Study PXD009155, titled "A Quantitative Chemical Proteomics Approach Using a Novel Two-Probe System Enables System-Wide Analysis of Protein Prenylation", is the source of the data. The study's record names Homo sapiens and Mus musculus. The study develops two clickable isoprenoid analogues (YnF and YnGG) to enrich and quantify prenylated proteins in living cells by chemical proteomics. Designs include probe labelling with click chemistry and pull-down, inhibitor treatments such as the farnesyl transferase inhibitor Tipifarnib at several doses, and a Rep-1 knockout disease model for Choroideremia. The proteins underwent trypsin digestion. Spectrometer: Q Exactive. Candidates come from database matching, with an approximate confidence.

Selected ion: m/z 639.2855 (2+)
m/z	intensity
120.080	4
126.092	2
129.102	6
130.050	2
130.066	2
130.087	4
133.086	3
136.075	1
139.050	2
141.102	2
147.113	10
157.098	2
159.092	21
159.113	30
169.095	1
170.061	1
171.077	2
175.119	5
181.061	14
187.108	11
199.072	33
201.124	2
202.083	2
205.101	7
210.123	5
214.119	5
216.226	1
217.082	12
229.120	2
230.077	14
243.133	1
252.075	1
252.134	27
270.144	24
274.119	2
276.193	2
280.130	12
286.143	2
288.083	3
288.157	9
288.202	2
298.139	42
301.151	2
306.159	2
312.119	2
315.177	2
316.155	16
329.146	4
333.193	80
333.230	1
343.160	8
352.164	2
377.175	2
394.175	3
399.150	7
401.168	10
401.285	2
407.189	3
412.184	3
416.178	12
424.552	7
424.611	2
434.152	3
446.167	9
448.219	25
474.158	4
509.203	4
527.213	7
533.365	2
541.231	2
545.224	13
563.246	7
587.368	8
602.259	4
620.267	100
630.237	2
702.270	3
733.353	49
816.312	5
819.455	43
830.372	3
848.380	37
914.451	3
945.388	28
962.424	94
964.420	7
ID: (+42.01)-SSVNDIGDDWK
Posterior probability: 0.90
Other candidates: none in contention
Chemical formula: C54H80N14O22
Theoretical neutral mass: 1276.5572 Da
Share of listed intensity explained: 74%
Cleavages seen: 10 of 10
Neutral mass: 1276.556 Da
Order not fixed by the main ion series: none
Marked peaks:
y1 147.113
y2 333.193
y3 448.219
y4 563.246
y5 620.267
y6 733.353
y7 848.380
y8 962.424
b1 130.050
b2 217.082
b3 316.155
b5 545.224
b9 945.388
y1-H2O 129.102
y1-NH3 130.087
y5-H2O 602.259
y7-H2O 830.372
y7-NH3++ 416.178
b2-H2O 199.072
b3-H2O 298.139
b4-H2O 412.184
b5-H2O 527.213
a3 288.157
SV-CO internal 159.113
SV internal 187.108
DI-CO internal 201.124
ND-CO internal 202.083
VN internal 214.119
DI internal 229.120
ND internal 230.077
DIG internal 286.143
GDD internal 288.083
SVN internal 301.151
VND internal 329.146
NDI internal 343.160
DIGD internal 401.168
imm(W) 159.092